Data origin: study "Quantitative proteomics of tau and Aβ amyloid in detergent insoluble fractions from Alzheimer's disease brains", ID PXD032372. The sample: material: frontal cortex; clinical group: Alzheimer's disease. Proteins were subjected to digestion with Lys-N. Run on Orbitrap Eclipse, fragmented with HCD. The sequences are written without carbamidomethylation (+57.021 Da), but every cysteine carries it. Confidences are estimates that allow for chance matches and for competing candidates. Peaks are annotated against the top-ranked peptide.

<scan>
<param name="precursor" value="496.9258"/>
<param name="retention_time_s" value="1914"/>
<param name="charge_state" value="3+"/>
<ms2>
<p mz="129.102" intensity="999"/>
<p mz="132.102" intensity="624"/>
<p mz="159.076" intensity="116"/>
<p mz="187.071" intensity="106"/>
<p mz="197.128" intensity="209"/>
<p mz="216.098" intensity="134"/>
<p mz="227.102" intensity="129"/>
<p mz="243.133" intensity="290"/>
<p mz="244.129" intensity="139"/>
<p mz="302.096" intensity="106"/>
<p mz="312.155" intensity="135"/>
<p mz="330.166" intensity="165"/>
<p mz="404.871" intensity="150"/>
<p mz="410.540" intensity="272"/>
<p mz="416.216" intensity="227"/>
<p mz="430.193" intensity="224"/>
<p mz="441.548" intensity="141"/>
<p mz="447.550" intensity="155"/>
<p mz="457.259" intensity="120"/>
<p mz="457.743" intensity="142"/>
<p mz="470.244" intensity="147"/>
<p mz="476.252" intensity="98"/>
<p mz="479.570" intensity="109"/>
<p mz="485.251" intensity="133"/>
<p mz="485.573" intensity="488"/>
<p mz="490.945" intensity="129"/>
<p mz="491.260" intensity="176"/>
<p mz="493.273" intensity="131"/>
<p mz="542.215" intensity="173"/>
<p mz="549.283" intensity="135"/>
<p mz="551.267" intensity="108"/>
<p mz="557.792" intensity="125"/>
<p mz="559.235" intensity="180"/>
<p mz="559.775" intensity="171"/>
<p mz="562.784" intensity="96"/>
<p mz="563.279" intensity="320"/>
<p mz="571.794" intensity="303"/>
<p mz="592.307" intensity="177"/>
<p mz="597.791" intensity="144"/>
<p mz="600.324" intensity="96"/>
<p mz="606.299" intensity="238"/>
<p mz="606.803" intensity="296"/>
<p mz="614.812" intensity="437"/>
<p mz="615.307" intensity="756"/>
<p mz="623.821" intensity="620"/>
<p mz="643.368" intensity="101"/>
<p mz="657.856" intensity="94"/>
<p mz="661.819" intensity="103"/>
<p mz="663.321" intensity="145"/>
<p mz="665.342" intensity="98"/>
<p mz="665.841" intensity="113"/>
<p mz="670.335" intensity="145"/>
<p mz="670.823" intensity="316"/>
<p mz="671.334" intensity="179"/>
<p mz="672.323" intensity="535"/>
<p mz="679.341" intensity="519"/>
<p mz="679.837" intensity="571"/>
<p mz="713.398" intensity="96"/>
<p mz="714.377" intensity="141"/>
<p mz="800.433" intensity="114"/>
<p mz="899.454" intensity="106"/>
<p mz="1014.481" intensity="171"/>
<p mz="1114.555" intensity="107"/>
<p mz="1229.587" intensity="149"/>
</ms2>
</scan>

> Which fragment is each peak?
132.102: y1 +L | 244.129: b2 +KD | 430.193: b4 +AD | 559.235: b5 +E | 457.743: b8++ +AKR | 571.794: b10++ +VE | 615.307: b11++ +S | 679.341: b12++ +Q | 243.133: y2-NH3 | 330.166: y3-NH3 | 713.398: y6-H2O | 714.377: y6-NH3 | 457.259: y8-NH3++ | 614.812: y11-NH3++ | 672.323: y12-NH3++ | 227.102: b2-NH3 | 542.215: b5-NH3 | 562.784: b10-H2O++ | 563.279: b10-NH3++ | 606.299: b11-H2O++ | 670.335: b12-H2O++ | 670.823: b12-NH3++ | 159.076: int(DA-CO) | 187.071: int(DA) | 216.098: int(SQ) | 302.096: int(DAD) | 606.803: b11-H2O++ M+1 | 679.837: b12++ M+1

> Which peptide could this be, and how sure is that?
1. KDADEAKRVESQL (0.99)

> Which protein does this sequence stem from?
Aspartate aminotransferase, mitochondrial (GOT2, P00505), residues 296 to 308.

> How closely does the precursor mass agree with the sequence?
Since the calculated m/z is 496.9266, the error works out to -1.6 ppm.

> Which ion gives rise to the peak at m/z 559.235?
m/z 559.235 = b5; the first 5 residues (KDADE), charge 1+.